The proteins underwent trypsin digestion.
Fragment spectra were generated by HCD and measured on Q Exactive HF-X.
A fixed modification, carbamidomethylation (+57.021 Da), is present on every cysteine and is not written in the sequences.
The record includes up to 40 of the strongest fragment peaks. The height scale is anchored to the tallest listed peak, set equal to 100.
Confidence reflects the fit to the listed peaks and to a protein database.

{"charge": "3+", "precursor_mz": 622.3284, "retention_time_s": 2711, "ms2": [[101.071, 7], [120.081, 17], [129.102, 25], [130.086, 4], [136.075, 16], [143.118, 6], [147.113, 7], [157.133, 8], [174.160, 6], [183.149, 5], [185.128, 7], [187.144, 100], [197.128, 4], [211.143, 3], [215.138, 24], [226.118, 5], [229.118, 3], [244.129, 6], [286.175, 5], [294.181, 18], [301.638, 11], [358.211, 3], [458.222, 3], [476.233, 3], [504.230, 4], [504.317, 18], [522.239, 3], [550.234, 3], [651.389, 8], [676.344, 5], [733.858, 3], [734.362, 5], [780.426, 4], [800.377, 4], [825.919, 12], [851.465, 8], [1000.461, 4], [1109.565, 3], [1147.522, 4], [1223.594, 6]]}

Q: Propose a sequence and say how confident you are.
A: TLALDKDQEAEFPIFK
Probability correct: 99%

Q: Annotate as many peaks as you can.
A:
187.14 → a_2
129.10 → y_1-18
215.14 → b_2
294.18 → y_2
504.32 → y_4
120.08 → imm(F)
825.92 → y_14^2+
651.39 → y_5
157.13 → LA-28 internal
851.47 → y_7
101.07 → imm(Q)
147.11 → y_1
185.13 → LA internal
1223.59 → y_10
244.13 → DK internal
286.18 → b_3
676.34 → y_11^2+
183.15 → PI-28 internal
734.36 → y_12^2+ M+1
780.43 → y_6
130.09 → y_1-17
197.13 → b_2-18
733.86 → y_12^2+
211.14 → PI internal
358.21 → FPI internal
229.12 → LD internal

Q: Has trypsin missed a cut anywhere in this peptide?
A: Yes; the enzyme missed 1, after K6.